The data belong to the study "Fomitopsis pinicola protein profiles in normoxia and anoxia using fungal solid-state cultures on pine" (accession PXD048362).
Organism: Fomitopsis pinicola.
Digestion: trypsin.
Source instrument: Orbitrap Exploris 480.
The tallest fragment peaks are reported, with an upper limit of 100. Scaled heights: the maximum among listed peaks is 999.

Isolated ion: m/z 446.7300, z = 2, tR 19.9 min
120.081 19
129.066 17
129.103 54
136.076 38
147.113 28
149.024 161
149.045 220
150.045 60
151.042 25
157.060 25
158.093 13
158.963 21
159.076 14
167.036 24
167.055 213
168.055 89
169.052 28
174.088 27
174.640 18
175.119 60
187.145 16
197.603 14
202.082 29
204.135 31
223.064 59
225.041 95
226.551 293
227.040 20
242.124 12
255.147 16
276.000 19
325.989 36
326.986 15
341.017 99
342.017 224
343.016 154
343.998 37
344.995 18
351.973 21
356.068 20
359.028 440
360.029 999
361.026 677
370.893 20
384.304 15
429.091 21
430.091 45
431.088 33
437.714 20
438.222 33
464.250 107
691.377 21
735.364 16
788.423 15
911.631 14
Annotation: y1 +K (147.11) | y2 +G (204.14) | y4 +PY (464.25) | y7 +GGI (691.38) | b2 +NS (202.08) | y1-H2O (129.10) | a2 (174.09) | p-NH3 2+ (438.22) | immonium Y (136.08)
Top candidate: NSGGIPYGK - probable, 90%
Modified residues: none | Calculated monoisotopic mass: 891.4450 Da | Share of listed intensity explained: 8% | Neutral mass: 891.445 Da